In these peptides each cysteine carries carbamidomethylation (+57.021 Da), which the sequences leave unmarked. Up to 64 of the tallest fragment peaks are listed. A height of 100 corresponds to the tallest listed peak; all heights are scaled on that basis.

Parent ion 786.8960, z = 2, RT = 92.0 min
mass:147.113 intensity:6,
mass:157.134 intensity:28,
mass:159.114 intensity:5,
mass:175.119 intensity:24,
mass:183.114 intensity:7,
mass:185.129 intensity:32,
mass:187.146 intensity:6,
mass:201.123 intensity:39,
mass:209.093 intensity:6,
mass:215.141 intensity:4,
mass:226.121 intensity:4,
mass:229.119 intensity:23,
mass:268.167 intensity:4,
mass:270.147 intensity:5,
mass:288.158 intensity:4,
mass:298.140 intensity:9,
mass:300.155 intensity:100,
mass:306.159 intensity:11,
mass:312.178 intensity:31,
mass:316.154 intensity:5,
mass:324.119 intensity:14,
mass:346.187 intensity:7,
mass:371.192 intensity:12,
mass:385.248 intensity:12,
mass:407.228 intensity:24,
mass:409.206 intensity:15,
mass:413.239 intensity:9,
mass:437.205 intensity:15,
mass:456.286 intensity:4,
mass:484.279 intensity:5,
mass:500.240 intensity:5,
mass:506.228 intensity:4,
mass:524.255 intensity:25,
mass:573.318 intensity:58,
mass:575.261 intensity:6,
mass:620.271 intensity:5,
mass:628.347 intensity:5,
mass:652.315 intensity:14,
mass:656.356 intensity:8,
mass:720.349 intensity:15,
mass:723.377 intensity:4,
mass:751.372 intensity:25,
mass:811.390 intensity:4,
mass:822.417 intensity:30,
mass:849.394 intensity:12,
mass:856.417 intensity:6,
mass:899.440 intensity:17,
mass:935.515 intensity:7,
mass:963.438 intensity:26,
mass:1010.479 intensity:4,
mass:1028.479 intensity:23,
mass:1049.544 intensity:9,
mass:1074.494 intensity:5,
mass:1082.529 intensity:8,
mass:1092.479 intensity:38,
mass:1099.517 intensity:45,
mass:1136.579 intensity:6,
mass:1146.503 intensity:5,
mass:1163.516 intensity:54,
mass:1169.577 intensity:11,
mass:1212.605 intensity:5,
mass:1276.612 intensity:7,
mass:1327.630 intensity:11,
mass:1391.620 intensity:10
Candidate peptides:
* [Gln->pyro-Glu]-QPDLSNIAVQPDHR - almost certain, 99%
Formula: C67H105N21O23; Calculated monoisotopic mass: 1571.7692 Da; Error: +5.2 ppm; Matched intensity: 23%; Cleavages seen: 9 of 13; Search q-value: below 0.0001; Protein's organism: Rattus norvegicus
Fragment ions:
y1 +R: 175.119
y2 +H: 312.178
y4 +PD: 524.255
y5 +Q: 652.315
y7 +AV: 822.417
y8 +I: 935.515
y10 +SN: 1136.579
b2 +[Gln->pyro-Glu]-QP: 209.093
b3 +D: 324.119
b4 +L: 437.205
b7 +SNI: 751.372
b10 +AVQ: 1049.544
b5-H2O: 506.228
b6-H2O: 620.271
a4: 409.206

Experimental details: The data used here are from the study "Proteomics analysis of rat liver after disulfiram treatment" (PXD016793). The material is from Rattus norvegicus. The enzyme used for digestion was trypsin. These are HCD spectra acquired on Q Exactive.